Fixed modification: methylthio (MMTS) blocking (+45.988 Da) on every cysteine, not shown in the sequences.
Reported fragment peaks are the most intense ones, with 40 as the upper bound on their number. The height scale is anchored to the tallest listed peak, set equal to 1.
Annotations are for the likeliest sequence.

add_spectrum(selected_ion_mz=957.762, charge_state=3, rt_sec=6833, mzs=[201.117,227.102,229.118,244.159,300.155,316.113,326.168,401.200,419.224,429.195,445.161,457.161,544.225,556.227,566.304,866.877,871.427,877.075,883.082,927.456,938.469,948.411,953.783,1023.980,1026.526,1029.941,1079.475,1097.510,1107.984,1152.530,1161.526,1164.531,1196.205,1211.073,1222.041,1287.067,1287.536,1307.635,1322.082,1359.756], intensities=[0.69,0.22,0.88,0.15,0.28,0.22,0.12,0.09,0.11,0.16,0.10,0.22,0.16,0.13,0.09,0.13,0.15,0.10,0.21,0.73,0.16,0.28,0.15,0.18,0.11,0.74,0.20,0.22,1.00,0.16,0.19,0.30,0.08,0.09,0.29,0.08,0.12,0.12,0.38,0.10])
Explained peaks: 419.224: y(5), 927.456: y(9), 1026.526: y(10), 1307.635: y(13), 866.877: y(16)++, 948.411: y(17)++, 1029.941: y(18)++, 1079.475: y(19)++, 1107.984: y(20)++, 1164.531: y(21)++, 1222.041: y(22)++, 1322.082: y(24)++, 229.118: b(2), 300.155: b(3), 429.195: b(4), 544.225: b(5), 316.113: int. AED
Candidates, best first: {"VEAEDLGVYYCFQ(+0.98)GSHVPYTFGGGTK": "95%"}
Modifications: deamidation on Q13; Molecular formula: C130H183N29O41S2; Explained intensity: 62%; Bond coverage: 13 of 25; Neutral mass: 2870.264 Da; Residues the ladder does not order: V1-E2, C11-Q13, G14-H16, P18-F21, G22-K26

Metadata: Digestion protease: trypsin. Recorded on LTQ Orbitrap Elite.